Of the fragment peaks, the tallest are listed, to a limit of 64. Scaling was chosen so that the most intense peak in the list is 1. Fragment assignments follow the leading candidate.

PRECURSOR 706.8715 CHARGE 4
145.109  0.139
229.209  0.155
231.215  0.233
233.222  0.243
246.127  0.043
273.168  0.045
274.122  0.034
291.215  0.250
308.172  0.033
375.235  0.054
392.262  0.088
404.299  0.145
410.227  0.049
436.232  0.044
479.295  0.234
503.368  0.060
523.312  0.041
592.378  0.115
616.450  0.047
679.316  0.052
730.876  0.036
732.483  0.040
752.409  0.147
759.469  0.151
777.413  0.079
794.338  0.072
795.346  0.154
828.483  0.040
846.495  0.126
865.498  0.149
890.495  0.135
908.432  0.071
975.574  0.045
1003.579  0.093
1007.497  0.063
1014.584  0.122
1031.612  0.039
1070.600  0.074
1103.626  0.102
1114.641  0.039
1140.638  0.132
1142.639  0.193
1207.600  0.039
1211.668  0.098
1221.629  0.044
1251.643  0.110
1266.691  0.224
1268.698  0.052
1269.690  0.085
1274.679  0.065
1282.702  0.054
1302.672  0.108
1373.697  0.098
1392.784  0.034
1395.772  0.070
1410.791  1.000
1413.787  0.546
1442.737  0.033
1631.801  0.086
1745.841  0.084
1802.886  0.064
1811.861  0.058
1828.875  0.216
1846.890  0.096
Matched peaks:
291.22 y1
392.26 y2
479.30 y3
592.38 y4
752.41 y5
865.50 y6
759.47 b4
846.50 b5
1014.58 b7
1142.64 b8
1302.67 b9
1373.70 b10
730.88 b11++
1631.80 b13
1745.84 b14
1846.89 b15
375.24 y2-NH3
828.48 b5-H2O
1442.74 b11-H2O
1828.88 b15-H2O
1114.64 a8
1274.68 a9
145.11 cleaved tag
What it could be:
- (+144.10)-INK(+144.10)DSPAQC(+57.02)ASGNNTILC(+57.02)ISTK(+144.10) (confidence 99%)
Mods: an iTRAQ 4-plex tag on the N-terminus, an iTRAQ 4-plex tag on K3, carbamidomethylation on C9, carbamidomethylation on C18 and an iTRAQ 4-plex tag on K22; Precursor error: -0.5 ppm; Share of listed intensity explained: 36%; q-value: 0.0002; Species: Neisseria gonorrhoeae; Residues whose order the peaks leave open: I1-D4, P6-A7, G12-N13
Probably co-isolated: (+144.10)-YGAGADDIVLK(+144.10), 2+, precursor 705.40. Ions: y2 404.30, b3 436.23, y3 503.37, y4 616.45, b6 679.32, b7 794.34

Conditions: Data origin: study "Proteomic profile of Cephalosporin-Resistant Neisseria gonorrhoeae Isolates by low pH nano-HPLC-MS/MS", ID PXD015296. Sample organism: Neisseria gonorrhoeae. Sample details: material: cells; medium: GC agar; time: 20 h growth; extract: whole-cell lysate, tryptic peptides; itraq channels: reference strain ATCC 49226 (114) and three cephalosporin-resistant clinical isolates (115, 116, 117). Cleaved with trypsin. Instrument: Q Exactive.